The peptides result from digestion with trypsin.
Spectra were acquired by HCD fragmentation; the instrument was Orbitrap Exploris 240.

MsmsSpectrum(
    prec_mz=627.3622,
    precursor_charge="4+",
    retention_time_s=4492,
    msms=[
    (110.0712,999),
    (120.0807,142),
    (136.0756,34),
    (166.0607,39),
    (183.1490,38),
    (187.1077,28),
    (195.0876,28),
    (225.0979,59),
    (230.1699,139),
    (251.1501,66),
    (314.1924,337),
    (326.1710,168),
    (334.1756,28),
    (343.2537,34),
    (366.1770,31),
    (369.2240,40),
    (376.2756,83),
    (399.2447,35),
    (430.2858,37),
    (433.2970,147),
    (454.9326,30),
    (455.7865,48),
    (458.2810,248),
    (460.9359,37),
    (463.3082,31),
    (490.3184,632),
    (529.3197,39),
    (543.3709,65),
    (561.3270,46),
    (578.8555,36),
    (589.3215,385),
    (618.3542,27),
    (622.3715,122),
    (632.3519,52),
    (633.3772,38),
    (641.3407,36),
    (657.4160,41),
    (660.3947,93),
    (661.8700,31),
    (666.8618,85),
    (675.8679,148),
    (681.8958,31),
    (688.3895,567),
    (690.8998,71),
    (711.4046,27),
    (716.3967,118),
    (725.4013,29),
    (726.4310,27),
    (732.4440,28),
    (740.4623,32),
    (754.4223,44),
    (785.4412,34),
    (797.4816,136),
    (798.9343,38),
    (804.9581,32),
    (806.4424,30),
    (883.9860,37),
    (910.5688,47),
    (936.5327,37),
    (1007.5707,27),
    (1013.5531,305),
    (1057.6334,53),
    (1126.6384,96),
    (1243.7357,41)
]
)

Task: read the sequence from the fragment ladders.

A precursor at m/z 627.3622 with charge 4+ means a neutral mass of 2505.420 Da.

y ladder as read from the C-terminus, with water plus a proton (19.018) as the base:
y1 376.2756: +357.2578 = K(+229.16)
y2 433.2970: +57.0214 = G
y3 490.3184: +57.0214 = G
y5 740.4623: +250.1439 = a mass that would fit H + L/I
y6 797.4816: +57.0193 = G
y7 910.5688: +113.0872 = L/I
y8 1057.6334: +147.0646 = F
y10 1243.7357: +186.1023 = a mass that would fit S + V
Difference between MH+ and the last y ion: 1262.69 = a gap of unknown composition

b series, N-terminal end first, starting from the mass of a proton (1.007):
b1 343.2537: +342.2464 = L/I with the terminal +229.16
b2 458.2810: +115.0273 = D
b3 589.3215: +131.0405 = M
b4 688.3895: +99.0680 = V
b5 785.4412: +97.0517 = P
b7 1013.5531: +228.1119 = a mass that would fit D + L/I, or E + V, or M + P
b8 1126.6384: +113.0853 = L/I

Between the cleavages of b 1126.6384 and y 1243.7357, by the precursor mass: 137.06 = H

These singly charged ions give only part of the sequence: [TMT6plex]-LDMVP(228.1119 Da)LH(186.1023 Da)FLG(250.1439 Da)GGK[TMT6plex]. Any L could be I.

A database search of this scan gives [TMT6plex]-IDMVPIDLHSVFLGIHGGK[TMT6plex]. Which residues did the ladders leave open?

ID accounts for the 228.1119 gap (calc. 228.111).
SV accounts for the 186.1023 gap (calc. 186.100).
IH accounts for the 250.1439 gap (calc. 250.143).
Peptide mass: 2505.418 Da (calculated).

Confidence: 0.99
Marked peaks: immonium H at 110.0712 | immonium F at 120.0807 | internal SV at 187.1077 | internal HG at 195.0876 | internal HS at 225.0979 | whole tag at 230.1699 | internal LH at 251.1501 | y4^2 at 314.1924 | internal PID at 326.1710 | internal SVF at 334.1756 | b1 at 343.2537 | internal DLH at 366.1770 | y1 at 376.2756 | y6^2 at 399.2447 | a2 at 430.2858 | y2 at 433.2970 | y7^2 at 455.7865 | b2 at 458.2810 | y11^3 at 460.9359 | y3 at 490.3184 | y8^2 at 529.3197 | a3 at 561.3270 | y9^2 at 578.8555 | b3 at 589.3215 | y10^2 at 622.3715 | b9^2 at 632.3519 | a4 at 660.3947 | b10-H2O^2 at 666.8618 | b10^2 at 675.8679 | y11-H2O^2 at 681.8958 | b4 at 688.3895 | y11^2 at 690.8998 | b11-H2O^2 at 716.3967 | b11^2 at 725.4013 | y5 at 740.4623 | b5 at 785.4412 | y6 at 797.4816 | b12^2 at 798.9343 | y13^2 at 804.9581 | b14^2 at 883.9860 | y7 at 910.5688 | b7 at 1013.5531 | y8 at 1057.6334 | b8 at 1126.6384 | y10 at 1243.7357